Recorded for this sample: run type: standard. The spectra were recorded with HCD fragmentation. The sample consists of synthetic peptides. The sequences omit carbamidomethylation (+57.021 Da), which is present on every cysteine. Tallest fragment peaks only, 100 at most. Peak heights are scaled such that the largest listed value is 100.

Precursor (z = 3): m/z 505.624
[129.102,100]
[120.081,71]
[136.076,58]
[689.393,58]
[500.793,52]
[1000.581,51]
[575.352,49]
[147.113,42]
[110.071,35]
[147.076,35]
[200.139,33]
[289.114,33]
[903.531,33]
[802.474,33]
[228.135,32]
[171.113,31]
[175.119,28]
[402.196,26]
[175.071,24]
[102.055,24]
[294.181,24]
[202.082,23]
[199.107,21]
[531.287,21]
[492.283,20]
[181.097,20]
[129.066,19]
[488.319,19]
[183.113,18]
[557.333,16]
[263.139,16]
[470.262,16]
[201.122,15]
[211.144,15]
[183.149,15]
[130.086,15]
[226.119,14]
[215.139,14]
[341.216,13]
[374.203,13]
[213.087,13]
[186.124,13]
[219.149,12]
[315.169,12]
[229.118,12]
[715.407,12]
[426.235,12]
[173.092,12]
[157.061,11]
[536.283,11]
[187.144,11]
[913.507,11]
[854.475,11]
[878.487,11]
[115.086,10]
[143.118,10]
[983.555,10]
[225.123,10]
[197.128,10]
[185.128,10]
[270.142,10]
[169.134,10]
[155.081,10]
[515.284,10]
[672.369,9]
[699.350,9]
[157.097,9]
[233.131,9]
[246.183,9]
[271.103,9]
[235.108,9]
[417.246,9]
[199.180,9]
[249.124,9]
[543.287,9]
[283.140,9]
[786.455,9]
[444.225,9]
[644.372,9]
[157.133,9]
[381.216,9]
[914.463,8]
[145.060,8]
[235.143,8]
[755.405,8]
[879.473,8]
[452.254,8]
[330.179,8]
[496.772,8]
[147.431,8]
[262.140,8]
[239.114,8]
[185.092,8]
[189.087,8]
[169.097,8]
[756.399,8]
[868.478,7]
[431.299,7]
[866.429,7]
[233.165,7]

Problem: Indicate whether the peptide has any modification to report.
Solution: No reportable modification.

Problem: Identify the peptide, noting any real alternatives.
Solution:
#1 SSNLLPTLNSGGKVK | secure

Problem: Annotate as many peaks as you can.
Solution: 129.102 y1-H2O, 130.086 y1-NH3, 147.076 a2, 147.113 y1, 157.061 b2-H2O, 175.071 b2, 202.082 internal-SGG, 246.183 y2, 271.103 b3-H2O, 289.114 b3, 315.169 internal-SNL, 330.179 internal-SGGK, 341.216 internal-NLL, 374.203 a4, 402.196 b4, 426.235 internal-PTLN, 431.299 y4, 488.319 y5, 492.283 y10-NH3++, 500.793 y10++, 515.284 b5, 557.333 y11++, 575.352 y6, 672.369 y7-NH3, 689.393 y7, 802.474 y8, 903.531 y9, 983.555 y10-NH3, 1000.581 y10

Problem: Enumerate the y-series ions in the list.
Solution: y1, y2, y4, y5, y6, y7, y8, y9, y10 and y11.

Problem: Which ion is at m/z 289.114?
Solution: The identity of the m/z 289.114 peak is b3: the first 3 residues (SSN), charge 1+.

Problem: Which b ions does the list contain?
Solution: b2, b3, b4 and b5.